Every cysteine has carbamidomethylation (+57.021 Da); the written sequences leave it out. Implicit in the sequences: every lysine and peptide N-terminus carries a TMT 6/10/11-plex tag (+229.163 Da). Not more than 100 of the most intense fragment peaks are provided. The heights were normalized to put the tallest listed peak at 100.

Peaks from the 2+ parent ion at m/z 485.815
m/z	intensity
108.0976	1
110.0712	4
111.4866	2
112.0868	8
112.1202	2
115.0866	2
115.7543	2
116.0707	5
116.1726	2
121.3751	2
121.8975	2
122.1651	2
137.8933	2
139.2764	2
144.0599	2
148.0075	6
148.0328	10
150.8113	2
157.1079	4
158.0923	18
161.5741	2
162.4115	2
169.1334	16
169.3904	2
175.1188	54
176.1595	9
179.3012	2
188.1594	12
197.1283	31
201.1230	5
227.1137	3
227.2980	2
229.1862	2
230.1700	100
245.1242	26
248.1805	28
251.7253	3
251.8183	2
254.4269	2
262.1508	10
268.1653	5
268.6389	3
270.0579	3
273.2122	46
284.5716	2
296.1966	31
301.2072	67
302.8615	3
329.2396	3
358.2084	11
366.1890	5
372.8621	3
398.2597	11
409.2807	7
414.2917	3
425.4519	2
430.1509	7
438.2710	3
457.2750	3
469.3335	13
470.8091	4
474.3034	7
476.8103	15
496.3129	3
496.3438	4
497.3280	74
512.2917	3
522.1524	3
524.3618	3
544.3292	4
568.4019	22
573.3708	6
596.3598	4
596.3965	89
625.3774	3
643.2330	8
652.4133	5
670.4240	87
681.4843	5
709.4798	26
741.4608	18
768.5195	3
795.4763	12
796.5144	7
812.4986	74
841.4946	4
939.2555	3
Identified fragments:
m/z 175.12: y_1
m/z 262.15: y_2
m/z 474.30: y_4
m/z 573.37: y_5
m/z 670.42: y_6
m/z 301.21: b_1
m/z 398.26: b_2
m/z 497.33: b_3
m/z 596.40: b_4
m/z 709.48: b_5
m/z 796.51: b_6
m/z 157.11: y_1-H2O
m/z 158.09: y_1-NH3
m/z 245.12: y_2-NH3
m/z 358.21: y_3-NH3
m/z 457.28: y_4-NH3
m/z 652.41: y_6-H2O
m/z 273.21: a_1
m/z 469.33: a_3
m/z 568.40: a_4
m/z 681.48: a_5
m/z 768.52: a_6
m/z 476.81: precursor-H2O++
m/z 169.13: internal PV-CO
m/z 197.13: internal PV
m/z 201.12: internal LS
m/z 296.20: internal PVV
m/z 409.28: internal PVVL
m/z 496.31: internal PVVLS
m/z 112.09: immonium R-NH3
m/z 230.17: whole tag
Possible identities:
* APVVLSR - very strong
Chemical formula: C41[13C]4H80N11[15N]O11
Calculated monoisotopic mass: 969.6174 Da
Explained intensity: 72%
Backbone bonds with an ion: 6 of 6
Protein match: Urocanate hydratase (Uroc1, Q8VC12)
Protein positions: 537-543

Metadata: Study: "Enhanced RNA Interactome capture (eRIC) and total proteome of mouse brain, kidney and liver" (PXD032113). The sample is from Mus musculus. Conditions of this sample: strain: C57BL/6J; genotype: wild type. Enzymatic digestion was performed using trypsin. What were the spectra measured on? Orbitrap Fusion Lumos.